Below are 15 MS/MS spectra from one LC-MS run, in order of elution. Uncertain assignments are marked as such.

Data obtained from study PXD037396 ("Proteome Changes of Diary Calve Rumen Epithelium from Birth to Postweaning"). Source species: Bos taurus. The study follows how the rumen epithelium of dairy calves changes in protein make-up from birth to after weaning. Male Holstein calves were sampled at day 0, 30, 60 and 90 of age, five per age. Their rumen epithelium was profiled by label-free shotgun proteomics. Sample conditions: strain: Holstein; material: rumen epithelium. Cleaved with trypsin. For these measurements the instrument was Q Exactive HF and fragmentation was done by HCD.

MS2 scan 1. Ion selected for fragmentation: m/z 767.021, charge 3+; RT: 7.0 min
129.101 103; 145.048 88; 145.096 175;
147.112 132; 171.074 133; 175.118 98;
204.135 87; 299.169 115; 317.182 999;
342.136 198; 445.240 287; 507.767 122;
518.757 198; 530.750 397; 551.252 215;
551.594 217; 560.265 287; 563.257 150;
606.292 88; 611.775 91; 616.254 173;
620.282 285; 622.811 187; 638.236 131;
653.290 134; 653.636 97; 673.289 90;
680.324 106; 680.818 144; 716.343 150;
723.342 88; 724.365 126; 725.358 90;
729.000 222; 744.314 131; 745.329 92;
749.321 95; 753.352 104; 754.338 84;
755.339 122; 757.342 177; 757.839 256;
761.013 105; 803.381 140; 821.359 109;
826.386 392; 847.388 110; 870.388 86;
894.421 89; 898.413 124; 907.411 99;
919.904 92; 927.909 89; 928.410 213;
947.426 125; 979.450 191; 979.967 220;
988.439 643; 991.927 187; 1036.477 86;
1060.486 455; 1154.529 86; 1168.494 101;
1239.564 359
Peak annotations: 147.11 is y1, 204.14 is y2, 317.18 is y3, 445.24 is y5, 560.27 is y6, 803.38 is y9, 947.43 is y11, 1060.49 is y12, 530.75 is y12++, 745.33 is y16++, 894.42 is y19++, 979.45 is y21++, 1036.48 is y23++, 729.00 is y24+++, 342.14 is b5, 753.35 is b9, 1239.56 is b14, 620.28 is b14++, 870.39 is b20++, 927.91 is b21++, 991.93 is b23++, 129.10 is y1-H2O, 299.17 is y3-H2O, 611.78 is b14-NH3++, 725.36 is a9, 761.01 is prec-H2O+++, 171.07 is internal GP(+15.99)
ID: GGP(+15.99)GGP(+15.99)GP(+15.99)KGDKGEP(+15.99)GSSGVDGAP(+15.99)GK
Probability: 70%
Next best: none

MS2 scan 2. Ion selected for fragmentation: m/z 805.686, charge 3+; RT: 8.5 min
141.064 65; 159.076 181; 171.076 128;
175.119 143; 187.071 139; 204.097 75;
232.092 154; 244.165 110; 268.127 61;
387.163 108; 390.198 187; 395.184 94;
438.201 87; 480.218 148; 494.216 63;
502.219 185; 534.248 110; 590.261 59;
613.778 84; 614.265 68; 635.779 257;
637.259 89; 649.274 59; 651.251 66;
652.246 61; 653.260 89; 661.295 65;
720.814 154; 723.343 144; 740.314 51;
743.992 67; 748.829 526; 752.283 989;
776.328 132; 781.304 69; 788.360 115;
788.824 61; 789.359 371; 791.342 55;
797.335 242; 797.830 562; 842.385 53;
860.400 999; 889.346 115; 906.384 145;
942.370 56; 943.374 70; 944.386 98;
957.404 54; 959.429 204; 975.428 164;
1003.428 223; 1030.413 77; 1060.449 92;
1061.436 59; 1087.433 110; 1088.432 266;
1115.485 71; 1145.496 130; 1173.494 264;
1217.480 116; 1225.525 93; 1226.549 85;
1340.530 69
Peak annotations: 1003.43 is y11, 502.22 is y11++, 1060.45 is y12, 1173.49 is y13, 635.78 is y14++, 720.81 is y16++, 187.07 is b2, 776.33 is b8, 975.43 is b11, 1145.50 is b13, 957.40 is b11-H2O, 1225.53 is b14-NH3, 159.08 is a2, 268.13 is internal P(+15.99)GP, 438.20 is internal P(+15.99)GPP(+15.99)G
ID: GEP(+15.99)GPQGHAGAP(+15.99)GPP(+15.99)GP(+15.99)P(+15.99)GSDGSP(+15.99)GGK
Probability: 35%
Next best: none

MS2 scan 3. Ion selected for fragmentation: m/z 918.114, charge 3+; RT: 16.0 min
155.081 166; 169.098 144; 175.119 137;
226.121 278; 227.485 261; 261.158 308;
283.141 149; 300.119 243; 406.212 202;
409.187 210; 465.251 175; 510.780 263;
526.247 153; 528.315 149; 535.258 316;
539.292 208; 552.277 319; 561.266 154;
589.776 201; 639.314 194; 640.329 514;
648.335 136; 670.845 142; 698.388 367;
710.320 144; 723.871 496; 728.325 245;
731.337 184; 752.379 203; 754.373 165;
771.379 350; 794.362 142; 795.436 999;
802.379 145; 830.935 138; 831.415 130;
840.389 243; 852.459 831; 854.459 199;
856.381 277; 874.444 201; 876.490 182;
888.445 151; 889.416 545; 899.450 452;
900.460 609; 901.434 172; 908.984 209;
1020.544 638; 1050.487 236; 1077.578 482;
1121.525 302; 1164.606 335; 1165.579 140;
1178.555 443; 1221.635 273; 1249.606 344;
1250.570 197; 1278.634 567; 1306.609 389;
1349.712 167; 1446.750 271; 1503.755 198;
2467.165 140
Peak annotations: 528.32 is y5, 698.39 is y7, 795.44 is y8, 852.46 is y9, 1020.54 is y11, 510.78 is y11++, 1077.58 is y12, 539.29 is y12++, 1164.61 is y13, 1221.64 is y14, 1278.63 is y15, 1446.75 is y17, 723.87 is y17++, 1503.76 is y18, 752.38 is y18++, 900.46 is y22++, 226.12 is b3, 283.14 is b4, 840.39 is b10, 1050.49 is b12, 1178.56 is b14, 589.78 is b14++, 1306.61 is b16, 155.08 is internal PG, 169.10 is internal AP, 552.28 is internal P(+15.99)GPQGV
ID: GAPGEKGEGGP(+15.99)PGAAGPAGGSGPAGPP(+15.99)GPQGVK
Probability: 25%
Next best: GAP(+15.99)GEKGEGGPPGAAGPAGGSGPAGPP(+15.99)GPQGVK [20%]; GAPGEKGEGGPP(+15.99)GAAGPAGGSGPAGPP(+15.99)GPQGVK [20%]

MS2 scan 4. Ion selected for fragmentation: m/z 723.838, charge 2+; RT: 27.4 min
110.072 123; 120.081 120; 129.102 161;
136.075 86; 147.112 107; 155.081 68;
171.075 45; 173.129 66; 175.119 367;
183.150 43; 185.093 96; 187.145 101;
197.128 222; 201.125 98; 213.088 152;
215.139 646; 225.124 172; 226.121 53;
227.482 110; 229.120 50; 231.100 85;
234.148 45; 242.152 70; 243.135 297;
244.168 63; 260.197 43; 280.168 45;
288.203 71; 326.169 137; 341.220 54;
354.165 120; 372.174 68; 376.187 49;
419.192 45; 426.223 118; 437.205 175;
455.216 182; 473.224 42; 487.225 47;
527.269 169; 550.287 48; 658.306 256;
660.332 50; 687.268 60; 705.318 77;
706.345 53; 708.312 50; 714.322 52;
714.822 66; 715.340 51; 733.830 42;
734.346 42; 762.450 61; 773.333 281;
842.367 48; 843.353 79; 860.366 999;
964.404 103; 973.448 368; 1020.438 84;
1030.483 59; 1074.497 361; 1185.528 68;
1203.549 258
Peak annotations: 175.12 is y1, 426.22 is y4, 527.27 is y5, 658.31 is y6, 773.33 is y7, 860.37 is y8, 973.45 is y9, 487.23 is y9++, 1074.50 is y10, 1203.55 is y11, 243.14 is b2, 372.17 is b3, 473.22 is b4, 1020.44 is b9, 842.37 is y8-H2O, 843.35 is y8-NH3, 1185.53 is y11-H2O, 225.12 is b2-H2O, 354.17 is b3-H2O, 455.22 is b4-H2O, 215.14 is a2, 714.32 is prec-H2O++, 714.82 is prec-NH3++, 110.07 is Imm-H
ID: ELETLSDMTGGHR via the M+1 peak
Probability: 99%
Next best: none
Chemical formula: C58H96N18O23S
Theoretical neutral mass: 1444.6616 Da
Cleavages seen: 9 of 12

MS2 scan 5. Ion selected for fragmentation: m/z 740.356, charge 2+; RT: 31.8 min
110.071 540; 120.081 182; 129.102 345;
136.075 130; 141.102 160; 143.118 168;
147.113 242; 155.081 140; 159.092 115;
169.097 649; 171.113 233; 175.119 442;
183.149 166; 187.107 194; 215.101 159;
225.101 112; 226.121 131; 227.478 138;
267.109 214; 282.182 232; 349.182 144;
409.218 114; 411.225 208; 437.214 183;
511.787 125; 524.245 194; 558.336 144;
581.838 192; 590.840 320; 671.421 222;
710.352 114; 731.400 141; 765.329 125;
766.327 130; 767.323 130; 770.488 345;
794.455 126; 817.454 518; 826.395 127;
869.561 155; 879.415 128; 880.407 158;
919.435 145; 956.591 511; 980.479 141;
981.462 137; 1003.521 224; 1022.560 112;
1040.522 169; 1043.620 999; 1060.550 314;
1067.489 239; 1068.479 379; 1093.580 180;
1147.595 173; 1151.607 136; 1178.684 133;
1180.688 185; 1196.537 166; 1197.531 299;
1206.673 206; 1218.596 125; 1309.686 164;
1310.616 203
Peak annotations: 175.12 is y1, 349.18 is y3, 817.45 is y8, 1003.52 is y9, 1060.55 is y10, 1147.60 is y11, 1218.60 is b13, 159.09 is Imm-W
ID: GTSSSGWGAQLVSSR
Probability: 80%
Next best: none

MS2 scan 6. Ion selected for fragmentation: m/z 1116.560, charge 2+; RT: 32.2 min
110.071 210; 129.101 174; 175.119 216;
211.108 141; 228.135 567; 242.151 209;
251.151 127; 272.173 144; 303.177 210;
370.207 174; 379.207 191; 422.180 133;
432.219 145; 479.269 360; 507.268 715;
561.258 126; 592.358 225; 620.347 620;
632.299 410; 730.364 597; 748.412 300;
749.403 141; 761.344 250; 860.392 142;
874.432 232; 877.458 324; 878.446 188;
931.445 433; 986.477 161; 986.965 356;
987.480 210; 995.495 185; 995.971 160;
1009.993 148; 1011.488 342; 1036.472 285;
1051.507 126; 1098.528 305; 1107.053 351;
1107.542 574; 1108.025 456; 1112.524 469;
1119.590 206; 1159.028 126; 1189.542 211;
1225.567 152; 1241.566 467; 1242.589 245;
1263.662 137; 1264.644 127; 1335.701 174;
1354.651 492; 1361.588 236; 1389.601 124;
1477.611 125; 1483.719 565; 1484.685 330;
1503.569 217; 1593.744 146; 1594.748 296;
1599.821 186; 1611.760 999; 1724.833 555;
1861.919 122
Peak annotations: 175.12 is y1, 303.18 is y3, 432.22 is y4, 561.26 is y5, 632.30 is y6, 761.34 is y7, 874.43 is y8, 1011.49 is y9, 1112.52 is y10, 1241.57 is y11, 1354.65 is y12, 1483.72 is y13, 1611.76 is y14, 1724.83 is y15, 1861.92 is y16, 931.45 is y16++, 995.50 is y17++, 242.15 is b2, 370.21 is b3, 507.27 is b4, 620.35 is b5, 748.41 is b6, 877.46 is b7, 1119.59 is b9, 1599.82 is b13, 1593.74 is y14-H2O, 1594.75 is y14-NH3, 986.48 is y17-H2O++, 986.97 is y17-NH3++, 479.27 is a4, 592.36 is a5, 1107.05 is prec-H2O++, 1107.54 is prec-NH3++, 251.15 is internal HI, 379.21 is internal QHI, 110.07 is Imm-H
ID: LQQHIQELETHLEAEEGAR via the M+1 peak
Probability: 99%
Next best: none
Chemical formula: C94H151N29O34
Theoretical neutral mass: 2230.0978 Da
Cleavages seen: 16 of 18

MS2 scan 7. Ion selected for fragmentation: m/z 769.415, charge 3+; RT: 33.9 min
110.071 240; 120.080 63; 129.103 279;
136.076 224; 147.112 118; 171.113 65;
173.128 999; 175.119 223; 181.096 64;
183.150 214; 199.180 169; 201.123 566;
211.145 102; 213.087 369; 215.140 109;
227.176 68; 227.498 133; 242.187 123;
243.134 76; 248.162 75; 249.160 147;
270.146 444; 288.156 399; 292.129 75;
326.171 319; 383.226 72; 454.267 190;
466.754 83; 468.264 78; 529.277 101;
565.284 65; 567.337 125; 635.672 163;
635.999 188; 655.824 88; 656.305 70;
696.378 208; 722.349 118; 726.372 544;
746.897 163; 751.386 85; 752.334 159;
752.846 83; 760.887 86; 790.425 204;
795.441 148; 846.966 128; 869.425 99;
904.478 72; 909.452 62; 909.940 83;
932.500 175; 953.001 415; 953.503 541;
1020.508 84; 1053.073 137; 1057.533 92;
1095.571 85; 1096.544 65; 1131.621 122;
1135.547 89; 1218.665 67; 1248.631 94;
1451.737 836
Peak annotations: 175.12 is y1, 468.26 is y4, 567.34 is y5, 696.38 is y6, 795.44 is y7, 932.50 is y8, 466.75 is y8++, 1095.57 is y9, 1451.74 is y13, 726.37 is y13++, 790.43 is y14++, 846.97 is y15++, 904.48 is y16++, 953.00 is y17++, 1053.07 is y19++, 201.12 is b2, 288.16 is b3, 270.15 is b3-H2O, 383.23 is b4-H2O, 746.90 is b14-H2O++, 1057.53 is b20-NH3++, 173.13 is a2, 183.15 is internal LP-CO, 211.15 is internal LP, 213.09 is internal PD, 242.19 is internal LK, 326.17 is internal LPD, 454.27 is internal PDLK, 110.07 is Imm-H, 136.08 is Imm-Y, 953.50 is y17++ iso1
ID: TVSLPDLKPGTTYHVEVHGVR via the M+1 peak
Probability: 99%
Next best: none
Chemical formula: C103H165N29O31
Theoretical neutral mass: 2304.2226 Da
Cleavages seen: 14 of 20

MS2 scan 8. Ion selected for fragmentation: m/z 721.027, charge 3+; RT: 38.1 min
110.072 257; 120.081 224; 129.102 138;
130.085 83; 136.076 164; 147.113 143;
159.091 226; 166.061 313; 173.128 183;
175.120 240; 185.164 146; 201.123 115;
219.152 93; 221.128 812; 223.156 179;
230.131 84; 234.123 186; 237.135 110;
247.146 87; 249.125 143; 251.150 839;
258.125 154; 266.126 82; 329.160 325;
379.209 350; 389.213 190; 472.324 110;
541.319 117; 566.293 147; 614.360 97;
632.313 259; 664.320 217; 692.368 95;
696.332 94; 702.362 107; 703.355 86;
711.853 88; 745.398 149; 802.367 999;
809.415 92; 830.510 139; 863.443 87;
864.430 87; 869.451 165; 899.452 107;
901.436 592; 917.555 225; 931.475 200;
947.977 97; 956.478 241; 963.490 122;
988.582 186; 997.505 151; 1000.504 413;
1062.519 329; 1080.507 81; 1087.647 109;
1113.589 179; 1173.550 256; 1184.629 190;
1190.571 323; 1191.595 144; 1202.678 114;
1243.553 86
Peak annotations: 175.12 is y1, 472.32 is y4, 830.51 is y8, 917.56 is y9, 988.58 is y10, 1087.65 is y11, 1202.68 is y12, 863.44 is y17++, 956.48 is y19++, 249.13 is b2, 1243.55 is b12, 901.44 is b18++, 947.98 is y19-NH3++, 221.13 is a2, 110.07 is Imm-H, 120.08 is Imm-F
ID: TFDANTGNHDVASGSTILALR via the M+1 peak
Probability: 98%
Next best: none
Chemical formula: C91H146N28O33
Theoretical neutral mass: 2159.0607 Da
Cleavages seen: 10 of 20

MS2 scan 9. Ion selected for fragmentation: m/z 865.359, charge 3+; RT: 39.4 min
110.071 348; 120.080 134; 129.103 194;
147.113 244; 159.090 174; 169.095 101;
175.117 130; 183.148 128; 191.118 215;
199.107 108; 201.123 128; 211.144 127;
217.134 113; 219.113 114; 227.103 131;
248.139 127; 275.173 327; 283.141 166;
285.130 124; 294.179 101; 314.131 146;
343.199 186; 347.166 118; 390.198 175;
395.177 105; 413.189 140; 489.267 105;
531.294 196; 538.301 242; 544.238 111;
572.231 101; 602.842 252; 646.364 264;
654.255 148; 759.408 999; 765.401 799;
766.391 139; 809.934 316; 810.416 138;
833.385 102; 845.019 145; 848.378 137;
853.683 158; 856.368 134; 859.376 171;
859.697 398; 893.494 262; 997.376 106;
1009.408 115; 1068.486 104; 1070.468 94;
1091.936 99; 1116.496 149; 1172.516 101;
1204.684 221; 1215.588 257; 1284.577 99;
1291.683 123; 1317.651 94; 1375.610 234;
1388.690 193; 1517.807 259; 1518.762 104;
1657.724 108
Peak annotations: 147.11 is y1, 275.17 is y3, 390.20 is y4, 489.27 is y5, 1172.52 is y11, 413.19 is b3, 654.26 is b10++, 129.10 is y1-H2O, 201.12 is y2-NH3, 1009.41 is y18-NH3++, 395.18 is b3-H2O, 248.14 is a2, 859.38 is prec-H2O+++, 859.70 is prec-NH3+++, 110.07 is Imm-H, 120.08 is Imm-F, 159.09 is Imm-W
ID: QFHFHWGITDDC(+57.02)GSEHLVDGAK with a calcium ion in place of two protons (+37.947 Da); the site is not settled
Probability: 40%
Next best: none

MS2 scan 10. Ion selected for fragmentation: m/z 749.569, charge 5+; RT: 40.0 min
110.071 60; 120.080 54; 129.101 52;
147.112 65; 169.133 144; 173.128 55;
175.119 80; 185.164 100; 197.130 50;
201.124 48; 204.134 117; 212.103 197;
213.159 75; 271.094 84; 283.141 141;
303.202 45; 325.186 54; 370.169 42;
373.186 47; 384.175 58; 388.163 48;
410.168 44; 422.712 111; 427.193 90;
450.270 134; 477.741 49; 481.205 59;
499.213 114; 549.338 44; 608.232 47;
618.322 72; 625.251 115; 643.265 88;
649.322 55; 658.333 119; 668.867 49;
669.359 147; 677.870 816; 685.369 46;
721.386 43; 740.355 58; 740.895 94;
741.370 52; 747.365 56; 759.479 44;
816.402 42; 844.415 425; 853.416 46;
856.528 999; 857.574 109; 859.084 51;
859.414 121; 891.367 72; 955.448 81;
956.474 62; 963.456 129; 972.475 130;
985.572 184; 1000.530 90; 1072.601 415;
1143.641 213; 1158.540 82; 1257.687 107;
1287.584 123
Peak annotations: 175.12 is y1, 618.32 is y5, 747.37 is y6, 844.42 is y7, 422.71 is y7++, 972.48 is y8, 388.16 is b3, 891.37 is b8, 859.08 is b23+++, 955.45 is y8-NH3, 477.74 is y8-H2O++, 110.07 is Imm-H, 120.08 is Imm-F, 859.41 is b23+++ iso1
ID: YSHTMAEAVNEARPMAFKPAPFQPVQPEESQVR via the M+1 peak
Probability: 80%
Next best: YSHTMAEAVN(+0.98)EARPMAFKPAPFQPVQPEESQVR [5%]

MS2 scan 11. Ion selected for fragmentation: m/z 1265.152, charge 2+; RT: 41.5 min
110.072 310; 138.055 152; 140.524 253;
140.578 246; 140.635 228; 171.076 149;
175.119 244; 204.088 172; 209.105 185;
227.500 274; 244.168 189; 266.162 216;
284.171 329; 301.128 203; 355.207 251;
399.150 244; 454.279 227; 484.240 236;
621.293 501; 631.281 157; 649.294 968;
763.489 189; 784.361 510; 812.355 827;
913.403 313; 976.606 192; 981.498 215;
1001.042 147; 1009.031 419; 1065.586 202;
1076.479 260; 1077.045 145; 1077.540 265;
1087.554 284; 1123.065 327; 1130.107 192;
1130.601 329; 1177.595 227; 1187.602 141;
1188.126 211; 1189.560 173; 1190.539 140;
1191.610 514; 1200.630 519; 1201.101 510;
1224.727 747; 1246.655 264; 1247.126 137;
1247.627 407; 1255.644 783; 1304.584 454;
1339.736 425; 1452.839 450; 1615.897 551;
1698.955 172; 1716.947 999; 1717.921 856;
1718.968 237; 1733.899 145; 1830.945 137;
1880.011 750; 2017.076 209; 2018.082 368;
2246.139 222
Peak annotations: 284.17 is y2, 355.21 is y3, 454.28 is y4, 763.49 is y7, 976.61 is y9, 1224.73 is y11, 1339.74 is y12, 1452.84 is y13, 1615.90 is y14, 1716.95 is y15, 1880.01 is y16, 2017.08 is y17, 1009.03 is y17++, 1065.59 is y18++, 1130.11 is y19++, 1187.60 is y20++, 399.15 is b4, 649.29 is b6, 812.36 is b7, 913.40 is b8, 1076.48 is b9, 1189.56 is b10, 1304.58 is b11, 1087.55 is b19++, 1123.07 is b20++, 1191.61 is b21++, 266.16 is y2-H2O, 1698.96 is y15-H2O, 631.28 is b6-H2O, 784.36 is a7, 1255.64 is prec-H2O++, 209.11 is internal AH, 301.13 is internal HY, 110.07 is Imm-H, 1130.60 is y19++ iso1, 2018.08 is y17 iso1
ID: GPDELHYTYLDTFGRPVIVAHK via the M+1 peak
Probability: 99%
Next best: none
Chemical formula: C117H174N30O33
Theoretical neutral mass: 2527.2860 Da
Cleavages seen: 16 of 21

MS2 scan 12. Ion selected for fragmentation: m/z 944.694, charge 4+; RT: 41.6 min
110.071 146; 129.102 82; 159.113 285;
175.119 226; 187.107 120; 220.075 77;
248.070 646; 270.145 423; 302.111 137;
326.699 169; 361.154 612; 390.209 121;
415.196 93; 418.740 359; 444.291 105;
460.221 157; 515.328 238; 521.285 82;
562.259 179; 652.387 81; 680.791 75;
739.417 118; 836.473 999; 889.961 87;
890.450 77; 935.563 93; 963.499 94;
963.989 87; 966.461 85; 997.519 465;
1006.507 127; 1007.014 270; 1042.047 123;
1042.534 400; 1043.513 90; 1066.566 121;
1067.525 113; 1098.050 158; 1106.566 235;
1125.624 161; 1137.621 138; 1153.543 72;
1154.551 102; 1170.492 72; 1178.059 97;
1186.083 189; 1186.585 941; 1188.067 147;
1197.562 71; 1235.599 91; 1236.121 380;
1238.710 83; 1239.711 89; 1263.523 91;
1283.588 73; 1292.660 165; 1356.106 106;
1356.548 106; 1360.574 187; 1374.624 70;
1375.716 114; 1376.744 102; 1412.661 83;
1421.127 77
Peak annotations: 175.12 is y1, 444.29 is y4, 515.33 is y5, 652.39 is y6, 326.70 is y6++, 739.42 is y7, 836.47 is y8, 418.74 is y8++, 1421.13 is b24++, 110.07 is Imm-H
ID: NYELLCGDNTRKSVDDYQECYLAM(+15.99)VPSHAVVAR
Probability: 60%
Next best: none

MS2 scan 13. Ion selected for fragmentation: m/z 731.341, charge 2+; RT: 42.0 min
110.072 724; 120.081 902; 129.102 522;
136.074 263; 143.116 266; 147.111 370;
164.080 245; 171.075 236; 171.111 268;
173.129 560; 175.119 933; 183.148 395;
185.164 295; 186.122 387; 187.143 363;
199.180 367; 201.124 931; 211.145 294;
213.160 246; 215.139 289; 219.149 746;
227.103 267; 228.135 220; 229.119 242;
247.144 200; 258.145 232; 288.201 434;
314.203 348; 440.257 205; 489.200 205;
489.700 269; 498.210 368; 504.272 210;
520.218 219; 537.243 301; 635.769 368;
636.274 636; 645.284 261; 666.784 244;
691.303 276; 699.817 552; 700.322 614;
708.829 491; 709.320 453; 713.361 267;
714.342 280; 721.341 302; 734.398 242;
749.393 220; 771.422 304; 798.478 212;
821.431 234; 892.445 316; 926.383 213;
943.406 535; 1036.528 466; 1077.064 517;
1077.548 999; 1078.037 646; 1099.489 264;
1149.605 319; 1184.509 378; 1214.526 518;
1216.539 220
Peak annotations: 175.12 is y1, 943.41 is y7, 1099.49 is y9, 1214.53 is y10, 247.14 is b2, 926.38 is y7-NH3, 219.15 is a2, 120.08 is Imm-F, 136.07 is Imm-Y
ID: FVDGVQQYMSMR via the M+1 peak
Probability: 70%
Next best: none

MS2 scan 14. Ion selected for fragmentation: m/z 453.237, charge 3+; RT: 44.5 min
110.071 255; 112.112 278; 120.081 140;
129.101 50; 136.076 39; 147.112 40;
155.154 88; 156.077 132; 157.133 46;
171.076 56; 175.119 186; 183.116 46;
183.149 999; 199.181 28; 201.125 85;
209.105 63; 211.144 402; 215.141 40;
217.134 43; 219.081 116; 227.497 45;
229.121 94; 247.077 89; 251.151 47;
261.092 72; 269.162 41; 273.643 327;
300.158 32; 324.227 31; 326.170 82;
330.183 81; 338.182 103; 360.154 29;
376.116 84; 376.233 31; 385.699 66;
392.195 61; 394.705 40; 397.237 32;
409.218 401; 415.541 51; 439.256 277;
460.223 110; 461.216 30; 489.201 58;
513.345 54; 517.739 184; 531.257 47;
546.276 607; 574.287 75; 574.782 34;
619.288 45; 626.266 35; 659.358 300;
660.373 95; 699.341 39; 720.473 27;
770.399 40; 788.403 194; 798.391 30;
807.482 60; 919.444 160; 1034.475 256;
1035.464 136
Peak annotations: 175.12 is y1, 338.18 is y2, 409.22 is y3, 546.28 is y4, 273.64 is y4++, 659.36 is y5, 330.18 is y5++, 788.40 is y6, 394.71 is y6++, 919.44 is y7, 460.22 is y7++, 1034.48 is y8, 517.74 is y8++, 574.29 is y9++, 211.14 is b2, 324.23 is b3, 439.26 is b4, 699.34 is b6, 392.20 is y3-NH3, 770.40 is y6-H2O, 385.70 is y6-H2O++, 112.11 is a1, 183.15 is a2, 209.11 is internal HA, 251.15 is internal IH, 261.09 is internal ME, 376.12 is internal DME, 489.20 is internal LDME, 110.07 is Imm-H, 136.08 is Imm-Y
ID: (+26.02)-LALDMEIHAYR
Probability: 85%
Next best: none
Theoretical neutral mass: 1356.6860 Da
Cleavages seen: 9 of 10

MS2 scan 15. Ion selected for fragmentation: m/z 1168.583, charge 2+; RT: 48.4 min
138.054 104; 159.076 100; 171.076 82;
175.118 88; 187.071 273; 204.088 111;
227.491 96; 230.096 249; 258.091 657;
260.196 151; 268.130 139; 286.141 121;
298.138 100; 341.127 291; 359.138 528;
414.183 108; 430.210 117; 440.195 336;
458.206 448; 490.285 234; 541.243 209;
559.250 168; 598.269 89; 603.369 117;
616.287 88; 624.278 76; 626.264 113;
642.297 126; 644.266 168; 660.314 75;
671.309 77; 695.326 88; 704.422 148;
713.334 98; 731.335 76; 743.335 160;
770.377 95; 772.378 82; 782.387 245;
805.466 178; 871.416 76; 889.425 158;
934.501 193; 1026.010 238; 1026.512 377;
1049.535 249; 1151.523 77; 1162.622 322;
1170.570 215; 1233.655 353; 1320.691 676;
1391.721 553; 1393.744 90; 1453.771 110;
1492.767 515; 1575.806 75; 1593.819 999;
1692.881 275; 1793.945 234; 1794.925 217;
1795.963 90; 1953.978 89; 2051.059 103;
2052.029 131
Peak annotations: 260.20 is y2, 490.29 is y4, 603.37 is y5, 704.42 is y6, 805.47 is y7, 934.50 is y8, 1049.54 is y9, 1162.62 is y10, 1233.66 is y11, 1320.69 is y12, 1391.72 is y13, 1492.77 is y14, 1593.82 is y15, 1692.88 is y16, 1793.95 is y17, 1953.98 is y18, 1026.01 is y19++, 187.07 is b2, 286.14 is b3, 644.27 is b6, 743.34 is b7, 1575.81 is y15-H2O, 268.13 is b3-H2O, 626.26 is b6-H2O, 159.08 is a2, 230.10 is internal PC(+57.02)-CO, 258.09 is internal PC(+57.02), 341.13 is internal PC(+57.02)T-H2O, 359.14 is internal PC(+57.02)T, 458.21 is internal VPC(+57.02)T, 559.25 is internal PC(+57.02)TVT, 1026.51 is y19++ iso1
ID: GEVPC(+57.02)TVTTASALDETTLTELK
Probability: 75%
Next best: none